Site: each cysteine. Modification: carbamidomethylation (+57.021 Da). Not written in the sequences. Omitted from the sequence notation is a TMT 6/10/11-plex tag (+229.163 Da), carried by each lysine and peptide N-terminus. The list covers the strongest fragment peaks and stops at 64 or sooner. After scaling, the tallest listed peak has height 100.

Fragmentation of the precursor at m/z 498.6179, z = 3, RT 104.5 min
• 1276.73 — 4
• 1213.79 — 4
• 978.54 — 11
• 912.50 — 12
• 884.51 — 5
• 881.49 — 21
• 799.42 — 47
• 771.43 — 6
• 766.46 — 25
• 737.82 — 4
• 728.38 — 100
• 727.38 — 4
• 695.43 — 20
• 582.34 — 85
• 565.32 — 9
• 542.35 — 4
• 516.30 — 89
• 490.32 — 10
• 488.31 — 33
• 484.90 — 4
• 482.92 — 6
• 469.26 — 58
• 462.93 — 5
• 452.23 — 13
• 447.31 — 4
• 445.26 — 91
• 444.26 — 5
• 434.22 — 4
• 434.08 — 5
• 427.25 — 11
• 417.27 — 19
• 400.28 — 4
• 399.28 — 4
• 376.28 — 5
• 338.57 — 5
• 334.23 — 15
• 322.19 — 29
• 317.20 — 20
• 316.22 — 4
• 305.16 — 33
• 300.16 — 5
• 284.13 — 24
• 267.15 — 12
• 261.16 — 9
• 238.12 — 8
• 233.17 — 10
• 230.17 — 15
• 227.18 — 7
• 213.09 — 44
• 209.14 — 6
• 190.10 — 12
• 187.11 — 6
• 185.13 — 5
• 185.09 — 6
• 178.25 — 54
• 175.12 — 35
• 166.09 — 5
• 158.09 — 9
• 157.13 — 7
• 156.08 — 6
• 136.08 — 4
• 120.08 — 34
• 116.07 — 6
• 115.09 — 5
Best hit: SQAPDAILFFR, very strong, 99%
Mods: only the fixed ones
Theoretical neutral mass: 1492.8241 Da
Share of listed intensity explained: 81%
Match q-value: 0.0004
Order not shown by the fragments: none
Assignments: 175.12 = y1; 322.19 = y2; 469.26 = y3; 582.34 = y4; 695.43 = y5; 766.46 = y6; 881.49 = y7; 978.54 = y8; 317.20 = b1; 445.26 = b2; 516.30 = b3; 728.38 = b5; 799.42 = b6; 912.50 = b7; 158.09 = y1-NH3; 305.16 = y2-NH3; 452.23 = y3-NH3; 565.32 = y4-NH3; 427.25 = b2-H2O; 417.27 = a2; 488.31 = a3; 771.43 = a6; 884.51 = a7; 157.13 = int AI-CO; 185.09 = int PD-CO; 185.13 = int AI; 213.09 = int PD; 227.18 = int IL; 233.17 = int LF-CO; 261.16 = int LF; 284.13 = int APD; 300.16 = int DAI; 120.08 = imm. F; 230.17 = cleaved tag

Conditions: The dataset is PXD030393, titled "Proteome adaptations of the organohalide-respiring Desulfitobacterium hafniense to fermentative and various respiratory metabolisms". Sampled organism(s): Desulfitobacterium hafniense DCB-2. Recorded for this sample: strain: DCB-2; material: cells; extract: OFF-Gel peptide fraction; fraction: 04. The protein sample was treated with trypsin for digestion. Fragment spectra were generated by HCD and measured on Orbitrap Fusion Lumos.